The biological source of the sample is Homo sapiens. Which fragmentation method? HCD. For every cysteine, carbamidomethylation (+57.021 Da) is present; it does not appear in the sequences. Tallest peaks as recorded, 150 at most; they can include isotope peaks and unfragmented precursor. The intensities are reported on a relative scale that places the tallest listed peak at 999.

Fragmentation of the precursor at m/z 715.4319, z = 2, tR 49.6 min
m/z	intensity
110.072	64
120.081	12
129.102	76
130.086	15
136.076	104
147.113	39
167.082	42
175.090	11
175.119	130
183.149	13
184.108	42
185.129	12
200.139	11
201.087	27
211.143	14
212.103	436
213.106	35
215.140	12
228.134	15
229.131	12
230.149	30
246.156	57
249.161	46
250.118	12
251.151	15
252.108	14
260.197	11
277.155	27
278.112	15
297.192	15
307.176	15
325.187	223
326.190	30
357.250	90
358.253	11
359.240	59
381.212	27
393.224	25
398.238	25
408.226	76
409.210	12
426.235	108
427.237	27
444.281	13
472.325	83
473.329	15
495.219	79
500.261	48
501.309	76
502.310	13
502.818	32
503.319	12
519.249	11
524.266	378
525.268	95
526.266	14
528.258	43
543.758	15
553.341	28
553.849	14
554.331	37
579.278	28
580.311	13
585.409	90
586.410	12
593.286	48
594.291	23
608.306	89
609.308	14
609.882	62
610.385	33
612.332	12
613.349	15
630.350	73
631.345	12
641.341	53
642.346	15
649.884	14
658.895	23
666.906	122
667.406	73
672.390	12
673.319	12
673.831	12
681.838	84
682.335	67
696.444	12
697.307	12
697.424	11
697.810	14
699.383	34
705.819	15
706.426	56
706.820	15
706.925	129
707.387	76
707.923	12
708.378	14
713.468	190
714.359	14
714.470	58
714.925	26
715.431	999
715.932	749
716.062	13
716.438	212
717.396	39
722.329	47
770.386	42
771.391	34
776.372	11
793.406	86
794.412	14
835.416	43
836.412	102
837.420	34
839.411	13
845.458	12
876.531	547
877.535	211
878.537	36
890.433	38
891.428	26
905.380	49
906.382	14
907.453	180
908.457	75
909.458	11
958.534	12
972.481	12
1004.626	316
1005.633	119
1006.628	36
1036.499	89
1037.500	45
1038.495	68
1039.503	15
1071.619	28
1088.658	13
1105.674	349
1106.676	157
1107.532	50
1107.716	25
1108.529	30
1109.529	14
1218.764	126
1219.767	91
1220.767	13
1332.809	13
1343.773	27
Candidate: PNLTKYQIILAR
Assignment confidence: 0.99
Close rivals: none in contention
Modified residues: none
Calculated mass: 1428.8453 Da
Mass error: +2.8 ppm
Explained intensity: 65%
Protein: Fanconi anemia group M protein (FANCM, Q8IYD8)
Precursor neutral mass: 1428.849 Da
Order not shown by the fragments: none
Peak assignments:
- 136.076: imm. Y
- 175.119: y1
- 184.108: a2
- 185.129: internal-LA
- 200.139: internal-NL-CO
- 212.103: b2
- 213.106: b2+i
- 215.140: internal-LT
- 228.134: internal-NL
- 229.131: y2-NH3
- 230.149: internal-TK
- 246.156: y2
- 297.192: a3
- 307.176: b3-H2O
- 325.187: b3
- 326.190: b3+i
- 359.240: y3
- 398.238: a4
- 408.226: b4-H2O
- 409.210: b4-NH3
- 426.235: b4
- 427.237: b4+i
- 472.325: y4
- 473.329: y4+i
- 502.818: y8^2
- 503.319: y8^2+i
- 553.341: y9^2
- 554.331: b5
- 585.409: y5
- 586.410: y5+i
- 609.882: y10^2
- 610.385: y10^2+i
- 666.906: y11^2
- 667.406: y11^2+i
- 696.444: y6-NH3
- 699.383: b6-H2O
- 706.426: precursor-H2O^2
- 713.468: y6
- 714.470: y6+i
- 715.431: precursor^2
- 715.932: precursor^2+i
- 716.438: precursor^2+2i
- 717.396: b6
- 845.458: b7
- 876.531: y7
- 877.535: y7+i
- 878.537: y7+2i
- 958.534: b8
- 1004.626: y8
- 1005.633: y8+i
- 1006.628: y8+2i
- 1071.619: b9
- 1088.658: y9-NH3
- 1105.674: y9
- 1106.676: y9+i
- 1218.764: y10
- 1219.767: y10+i
- 1220.767: y10+2i
- 1332.809: y11